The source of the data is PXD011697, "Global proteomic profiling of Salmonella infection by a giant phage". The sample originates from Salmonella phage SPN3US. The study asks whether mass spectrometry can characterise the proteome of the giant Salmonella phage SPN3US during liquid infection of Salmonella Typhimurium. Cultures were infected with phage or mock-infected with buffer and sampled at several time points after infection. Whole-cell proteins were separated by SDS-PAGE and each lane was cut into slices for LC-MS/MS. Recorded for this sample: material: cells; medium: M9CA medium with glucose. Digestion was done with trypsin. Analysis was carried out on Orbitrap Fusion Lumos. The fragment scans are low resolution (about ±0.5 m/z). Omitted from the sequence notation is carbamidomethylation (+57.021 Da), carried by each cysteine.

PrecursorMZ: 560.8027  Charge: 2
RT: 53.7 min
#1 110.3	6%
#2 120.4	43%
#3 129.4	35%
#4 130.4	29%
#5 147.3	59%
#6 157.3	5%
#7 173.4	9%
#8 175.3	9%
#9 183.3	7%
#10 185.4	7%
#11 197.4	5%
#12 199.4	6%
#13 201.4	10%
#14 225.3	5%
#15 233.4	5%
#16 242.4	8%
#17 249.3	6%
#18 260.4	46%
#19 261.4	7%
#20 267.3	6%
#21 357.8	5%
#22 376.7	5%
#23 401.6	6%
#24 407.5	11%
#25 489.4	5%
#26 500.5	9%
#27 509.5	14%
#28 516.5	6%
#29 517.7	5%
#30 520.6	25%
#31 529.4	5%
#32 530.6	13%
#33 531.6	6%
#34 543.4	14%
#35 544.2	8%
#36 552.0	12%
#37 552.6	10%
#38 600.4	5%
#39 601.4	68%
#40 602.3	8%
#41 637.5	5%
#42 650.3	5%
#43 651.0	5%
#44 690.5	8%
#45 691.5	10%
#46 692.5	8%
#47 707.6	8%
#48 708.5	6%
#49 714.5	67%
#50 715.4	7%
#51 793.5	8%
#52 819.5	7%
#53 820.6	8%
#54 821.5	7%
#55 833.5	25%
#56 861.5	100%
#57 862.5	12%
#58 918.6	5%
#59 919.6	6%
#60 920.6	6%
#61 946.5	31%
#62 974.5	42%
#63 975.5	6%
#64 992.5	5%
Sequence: (+42.01)-REGTDLFLK
Estimated probability: 40%
Precursor neutral mass: 1119.591 Da
What each peak is: F immonium = 120.4, y1-H2O = 129.4, y1 = 147.3, b1 = 199.4, y2-H2O = 242.4, y2 = 260.4, y3 = 407.5, y4 = 520.6, precursor-H2O²⁺ = 552.0, b5 = 601.4, b5+i = 602.3, b6 = 714.5, b6+i = 715.4, y7 = 793.5, a7 = 833.5, b7 = 861.5, b7+i = 862.5, b8 = 974.5, b8+i = 975.5